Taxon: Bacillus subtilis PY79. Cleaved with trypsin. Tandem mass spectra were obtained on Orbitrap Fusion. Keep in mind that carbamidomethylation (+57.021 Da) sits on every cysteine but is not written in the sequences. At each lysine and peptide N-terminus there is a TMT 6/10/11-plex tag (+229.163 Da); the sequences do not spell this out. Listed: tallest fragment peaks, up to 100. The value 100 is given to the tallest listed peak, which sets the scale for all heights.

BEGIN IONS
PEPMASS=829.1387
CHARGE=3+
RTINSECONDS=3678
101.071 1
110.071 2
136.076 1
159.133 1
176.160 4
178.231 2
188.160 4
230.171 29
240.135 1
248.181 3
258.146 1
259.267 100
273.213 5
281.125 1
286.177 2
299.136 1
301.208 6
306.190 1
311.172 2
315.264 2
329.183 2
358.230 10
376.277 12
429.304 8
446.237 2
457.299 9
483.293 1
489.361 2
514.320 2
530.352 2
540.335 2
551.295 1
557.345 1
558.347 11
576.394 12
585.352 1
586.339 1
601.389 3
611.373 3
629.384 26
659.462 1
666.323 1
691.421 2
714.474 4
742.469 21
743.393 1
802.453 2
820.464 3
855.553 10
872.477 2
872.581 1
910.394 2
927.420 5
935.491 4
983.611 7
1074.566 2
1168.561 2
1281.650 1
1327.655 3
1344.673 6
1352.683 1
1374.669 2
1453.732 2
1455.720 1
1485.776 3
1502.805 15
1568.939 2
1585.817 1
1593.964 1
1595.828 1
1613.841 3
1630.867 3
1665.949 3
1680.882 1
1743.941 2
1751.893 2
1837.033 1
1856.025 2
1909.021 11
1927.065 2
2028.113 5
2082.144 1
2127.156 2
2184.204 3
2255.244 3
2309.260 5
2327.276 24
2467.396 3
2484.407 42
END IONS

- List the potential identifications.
  * AGVTAIIQPGGSIRDEDSIK | 99%

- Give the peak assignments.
  101.07 = immonium Q; 230.17 = whole tag; 240.14 = GVT-18 internal; 258.15 = GVT internal; 273.21 = a1; 286.18 = TAI internal; 299.14 = PGGS internal; 301.21 = b1; 329.18 = GVTA internal; 358.23 = b2; 376.28 = y1; 429.30 = a3; 457.30 = b3; 489.36 = y2; 530.35 = a4; 540.34 = b4-18; 558.35 = b4; 576.39 = y3; 601.39 = a5; 611.37 = b5-18; 629.38 = b5; 691.42 = y4; 714.47 = a6; 742.47 = b6; 743.39 = y12-17^2; 802.45 = y5-18; 820.46 = y5; 855.55 = b7; 872.48 = y14^2; 935.49 = y6; 983.61 = b8; 1074.57 = y7-17; 1485.78 = y12-17; 1502.81 = y12; 1613.84 = y13-17; 1630.87 = y13; 1665.95 = b15; 1743.94 = y14

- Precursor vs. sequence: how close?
  Compared with the calculated m/z (829.1391), the error amounts to -0.4 ppm.

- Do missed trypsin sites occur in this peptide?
  1: after R14.

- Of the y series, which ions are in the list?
  y1, y2, y3, y4, y5, y6, y12, y13 and y14.